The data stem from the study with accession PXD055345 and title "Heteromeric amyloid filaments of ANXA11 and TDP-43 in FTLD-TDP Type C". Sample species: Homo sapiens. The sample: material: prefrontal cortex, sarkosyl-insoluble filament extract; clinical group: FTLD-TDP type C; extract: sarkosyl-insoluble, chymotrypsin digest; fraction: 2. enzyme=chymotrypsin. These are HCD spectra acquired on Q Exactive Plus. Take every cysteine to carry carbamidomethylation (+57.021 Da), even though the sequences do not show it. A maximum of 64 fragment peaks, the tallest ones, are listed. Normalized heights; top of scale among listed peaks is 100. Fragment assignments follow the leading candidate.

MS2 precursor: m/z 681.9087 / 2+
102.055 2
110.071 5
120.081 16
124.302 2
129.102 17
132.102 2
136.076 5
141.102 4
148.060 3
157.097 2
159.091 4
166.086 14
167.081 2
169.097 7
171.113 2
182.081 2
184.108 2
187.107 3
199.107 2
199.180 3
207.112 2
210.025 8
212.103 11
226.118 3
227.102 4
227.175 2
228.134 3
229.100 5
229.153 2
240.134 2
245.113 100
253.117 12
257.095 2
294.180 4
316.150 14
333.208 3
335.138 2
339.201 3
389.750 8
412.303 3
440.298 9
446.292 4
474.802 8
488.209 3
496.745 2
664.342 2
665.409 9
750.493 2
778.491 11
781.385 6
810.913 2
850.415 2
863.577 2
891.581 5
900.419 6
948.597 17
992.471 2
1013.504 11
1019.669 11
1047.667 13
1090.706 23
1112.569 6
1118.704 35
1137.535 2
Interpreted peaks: 148.06 -> y(1), 245.11 -> y(2), 316.15 -> y(3), 440.30 -> b(4), 665.41 -> b(6), 333.21 -> b(6) 2+, 778.49 -> b(7), 389.75 -> b(7) 2+, 891.58 -> b(8), 446.29 -> b(8) 2+, 948.60 -> b(9), 474.80 -> b(9) 2+, 1047.67 -> b(10), 1118.70 -> b(11), 227.10 -> y(2)-H2O, 412.30 -> a(4), 750.49 -> a(7), 863.58 -> a(8), 1019.67 -> a(10), 1090.71 -> a(11), 129.10 -> int GV-CO, 141.10 -> int AP-CO, 157.10 -> int GV, 169.10 -> int AP, 171.11 -> int GL, 199.18 -> int LI-CO, 226.12 -> int PQ, 227.18 -> int LI, 228.13 -> int GVA, 339.20 -> int IPQ, 102.06 -> imm(E)
Leading candidate: RGLIPQLIGVAPE (0.75); alternatively RGLLPQLLGVAPE (0.20)
The I/L forms fit the peaks equally well.
Measured neutral mass: 1361.803 Da